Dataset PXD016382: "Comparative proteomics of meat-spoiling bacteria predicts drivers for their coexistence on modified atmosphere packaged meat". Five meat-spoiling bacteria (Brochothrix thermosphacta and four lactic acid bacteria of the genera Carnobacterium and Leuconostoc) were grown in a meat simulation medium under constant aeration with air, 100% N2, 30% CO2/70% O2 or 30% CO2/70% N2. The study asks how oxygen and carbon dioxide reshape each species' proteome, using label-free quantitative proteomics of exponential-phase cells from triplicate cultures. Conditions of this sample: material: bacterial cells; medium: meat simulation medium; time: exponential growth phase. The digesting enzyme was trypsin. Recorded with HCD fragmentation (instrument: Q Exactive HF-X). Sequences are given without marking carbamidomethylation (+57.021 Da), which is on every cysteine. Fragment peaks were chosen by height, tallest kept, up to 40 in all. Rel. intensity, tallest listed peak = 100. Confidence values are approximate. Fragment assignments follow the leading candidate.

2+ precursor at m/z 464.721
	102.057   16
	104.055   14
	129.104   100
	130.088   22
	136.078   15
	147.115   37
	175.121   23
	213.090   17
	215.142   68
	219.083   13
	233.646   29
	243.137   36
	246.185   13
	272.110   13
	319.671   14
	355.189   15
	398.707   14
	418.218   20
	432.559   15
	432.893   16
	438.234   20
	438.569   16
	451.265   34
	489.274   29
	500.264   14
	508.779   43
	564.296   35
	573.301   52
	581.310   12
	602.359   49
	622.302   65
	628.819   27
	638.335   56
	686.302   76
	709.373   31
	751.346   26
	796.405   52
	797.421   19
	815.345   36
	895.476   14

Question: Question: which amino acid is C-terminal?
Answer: Arginine, R.

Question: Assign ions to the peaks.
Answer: 175.121: y1; 686.302: y5; 815.345: y6; 243.137: b2; 215.142: a2; 104.055: imm. M; 136.078: imm. Y

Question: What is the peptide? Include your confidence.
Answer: IESYM(ox)NR
Confidence: probable

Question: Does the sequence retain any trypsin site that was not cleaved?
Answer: No.

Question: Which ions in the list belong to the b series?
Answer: b2.

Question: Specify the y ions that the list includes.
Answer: y1, y5 and y6.